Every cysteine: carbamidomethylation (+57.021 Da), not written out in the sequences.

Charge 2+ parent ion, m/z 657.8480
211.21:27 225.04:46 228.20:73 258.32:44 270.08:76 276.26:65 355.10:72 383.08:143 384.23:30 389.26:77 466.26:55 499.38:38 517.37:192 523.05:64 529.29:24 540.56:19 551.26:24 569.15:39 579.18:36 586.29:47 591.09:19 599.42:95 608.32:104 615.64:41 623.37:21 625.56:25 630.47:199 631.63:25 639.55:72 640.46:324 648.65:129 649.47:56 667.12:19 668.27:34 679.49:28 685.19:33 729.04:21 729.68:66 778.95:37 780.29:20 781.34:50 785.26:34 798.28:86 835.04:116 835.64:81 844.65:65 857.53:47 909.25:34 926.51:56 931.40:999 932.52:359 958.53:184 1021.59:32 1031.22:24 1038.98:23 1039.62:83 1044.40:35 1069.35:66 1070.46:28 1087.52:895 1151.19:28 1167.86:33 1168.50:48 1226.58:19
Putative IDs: {"VQENDVIQIEK": 0.99}
Modifications: none | Elemental formula: C56H95N15O21 | Backbone bonds with an ion: 9 of 10 | Protein: Large ribosomal subunit protein bL21 (rplU, A0A1F2PGC4) | Position in protein: 14-24
What each peak is: 211.21 [b2-17], 228.20 [b2], 276.26 [y2], 389.26 [y3], 499.38 [y4-18], 517.37 [y4], 586.29 [b5], 599.42 [y10-18^2+], 608.32 [y10^2+], 630.47 [y5], 631.63 [y5 isotope], 648.65 [p-18^2+], 668.27 [b6-17], 781.34 [b7-17], 798.28 [b7], 844.65 [y7], 926.51 [b8], 958.53 [y8], 1021.59 [b9-18], 1039.62 [b9], 1087.52 [y9]

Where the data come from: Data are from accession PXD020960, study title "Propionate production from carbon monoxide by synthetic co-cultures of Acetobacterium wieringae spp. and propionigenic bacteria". Species in the dataset: Acetobacterium wieringae and Anaerotignum neopropionicum DSM 3847. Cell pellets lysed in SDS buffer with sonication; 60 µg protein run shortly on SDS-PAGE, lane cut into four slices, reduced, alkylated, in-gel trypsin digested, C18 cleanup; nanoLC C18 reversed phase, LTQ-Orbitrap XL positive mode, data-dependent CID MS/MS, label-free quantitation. Conditions of this sample: strain: Acetobacterium wieringae strain JM + Anaerotignum neopropionicum DSM 3847; material: cell pellet; treatment: carbon monoxide with 20 mM acetate; medium: basal medium with 1 mM formate, 0.1 g/L yeast extract, 20 mM acetate, CO/N2/CO2 (50:30:20) headspace; time: day 15; extract: SDS lysate, in-gel trypsin digest; fraction: gel slice 3. Protease: trypsin. Fragmentation: CID. Fragment m/z values are accurate only to about 0.5.